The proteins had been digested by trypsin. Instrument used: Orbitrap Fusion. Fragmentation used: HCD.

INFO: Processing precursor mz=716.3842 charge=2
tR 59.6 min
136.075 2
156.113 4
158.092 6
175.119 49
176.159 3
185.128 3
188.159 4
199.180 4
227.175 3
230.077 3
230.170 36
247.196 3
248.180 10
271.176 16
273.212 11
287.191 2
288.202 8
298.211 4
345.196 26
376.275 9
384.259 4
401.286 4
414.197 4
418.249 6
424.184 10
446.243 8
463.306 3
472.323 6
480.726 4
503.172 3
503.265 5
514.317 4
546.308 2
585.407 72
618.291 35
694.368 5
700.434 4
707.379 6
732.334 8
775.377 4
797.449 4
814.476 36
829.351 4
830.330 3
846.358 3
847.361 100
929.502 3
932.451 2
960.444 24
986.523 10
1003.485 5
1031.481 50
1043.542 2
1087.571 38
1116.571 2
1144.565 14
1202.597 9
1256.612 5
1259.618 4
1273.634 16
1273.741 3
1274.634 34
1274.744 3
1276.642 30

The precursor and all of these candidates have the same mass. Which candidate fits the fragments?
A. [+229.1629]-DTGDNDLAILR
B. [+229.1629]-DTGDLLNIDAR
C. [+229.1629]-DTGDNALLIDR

It's A: [+229.1629]-DTGDNDLAILR.

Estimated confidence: near certain, 99%
Peak annotations:
m/z 175.12: y1
m/z 288.20: y2
m/z 401.29: y3
m/z 472.32: y4
m/z 585.41: y5
m/z 700.43: y6
m/z 814.48: y7
m/z 929.50: y8
m/z 986.52: y9
m/z 1087.57: y10
m/z 345.20: b1
m/z 446.24: b2
m/z 503.27: b3
m/z 618.29: b4
m/z 732.33: b5
m/z 847.36: b6
m/z 960.44: b7
m/z 1031.48: b8
m/z 1144.57: b9
m/z 158.09: y1-NH3
m/z 271.18: y2-NH3
m/z 384.26: y3-NH3
m/z 797.45: y7-NH3
m/z 829.35: b6-H2O
m/z 830.33: b6-NH3
m/z 418.25: a2
m/z 932.45: a7
m/z 1003.49: a8
m/z 1116.57: a9
m/z 707.38: precursor-H2O²⁺
m/z 185.13: internal LA
m/z 199.18: internal IL-CO
m/z 227.18: internal IL
m/z 230.08: internal DN
m/z 298.21: internal LAI
m/z 414.20: internal NDLA
m/z 230.17: tag ion